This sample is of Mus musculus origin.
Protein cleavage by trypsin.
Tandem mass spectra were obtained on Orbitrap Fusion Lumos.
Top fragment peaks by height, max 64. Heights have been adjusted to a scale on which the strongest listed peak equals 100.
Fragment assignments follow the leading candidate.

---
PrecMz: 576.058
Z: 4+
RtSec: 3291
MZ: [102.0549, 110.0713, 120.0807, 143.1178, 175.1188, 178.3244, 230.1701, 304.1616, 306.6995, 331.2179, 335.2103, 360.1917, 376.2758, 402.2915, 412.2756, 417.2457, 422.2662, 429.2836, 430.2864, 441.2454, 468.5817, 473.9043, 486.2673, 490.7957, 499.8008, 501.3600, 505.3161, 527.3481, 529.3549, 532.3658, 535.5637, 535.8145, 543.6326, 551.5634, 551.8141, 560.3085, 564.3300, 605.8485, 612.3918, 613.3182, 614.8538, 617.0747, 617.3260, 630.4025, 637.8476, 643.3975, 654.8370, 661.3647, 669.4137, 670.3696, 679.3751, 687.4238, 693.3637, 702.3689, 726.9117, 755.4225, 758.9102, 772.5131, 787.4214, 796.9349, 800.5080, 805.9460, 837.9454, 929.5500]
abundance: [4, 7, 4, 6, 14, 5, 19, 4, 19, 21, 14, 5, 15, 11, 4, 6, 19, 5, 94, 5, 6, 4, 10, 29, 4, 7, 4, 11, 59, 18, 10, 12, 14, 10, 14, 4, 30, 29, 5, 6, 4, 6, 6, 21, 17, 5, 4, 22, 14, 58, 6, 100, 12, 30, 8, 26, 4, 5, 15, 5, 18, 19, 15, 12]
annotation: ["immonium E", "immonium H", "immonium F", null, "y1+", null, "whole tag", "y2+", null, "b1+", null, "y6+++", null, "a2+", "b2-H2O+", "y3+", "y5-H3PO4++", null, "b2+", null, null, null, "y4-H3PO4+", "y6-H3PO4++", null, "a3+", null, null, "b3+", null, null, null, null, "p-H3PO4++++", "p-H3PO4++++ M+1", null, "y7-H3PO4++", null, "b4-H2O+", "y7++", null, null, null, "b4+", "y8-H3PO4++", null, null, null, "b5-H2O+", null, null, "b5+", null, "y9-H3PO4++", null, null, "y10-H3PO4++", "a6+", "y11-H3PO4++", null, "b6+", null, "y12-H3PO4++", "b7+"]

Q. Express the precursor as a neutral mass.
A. 2300.203 Da. Working: subtract the proton mass 1.00728 from the m/z, then multiply by 4.

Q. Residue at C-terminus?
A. Arginine, written R.

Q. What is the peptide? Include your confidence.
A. (tmt)-TVVTGIEM(ox)FHK(tmt)S(ph)LER (near certain)

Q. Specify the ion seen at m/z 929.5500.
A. m/z 929.5500 is b7+: the first 7 residues (TVVTGIE), charge 1+.